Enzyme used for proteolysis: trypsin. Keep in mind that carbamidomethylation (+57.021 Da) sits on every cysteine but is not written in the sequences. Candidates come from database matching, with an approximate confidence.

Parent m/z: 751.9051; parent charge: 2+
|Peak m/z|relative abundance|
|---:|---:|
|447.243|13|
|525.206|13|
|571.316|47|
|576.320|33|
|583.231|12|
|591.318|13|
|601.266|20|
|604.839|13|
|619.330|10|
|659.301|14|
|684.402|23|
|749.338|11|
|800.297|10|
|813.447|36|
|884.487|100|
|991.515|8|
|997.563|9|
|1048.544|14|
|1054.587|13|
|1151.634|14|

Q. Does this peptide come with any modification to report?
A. No, there is none to report.

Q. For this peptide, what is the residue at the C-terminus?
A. That is arginine (R).

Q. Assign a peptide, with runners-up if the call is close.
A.
* FFGPGIAELPLADR | 0.99

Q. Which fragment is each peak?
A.
y5 571.316
y11(2+) 576.320
y12(2+) 604.839
b6 619.330
y6 684.402
y7 813.447
y8 884.487
y9 997.563
y10 1054.587
y11 1151.634

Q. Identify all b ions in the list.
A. b6.

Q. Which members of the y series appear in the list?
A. y5, y6, y7, y8, y9, y10, y11 and y12.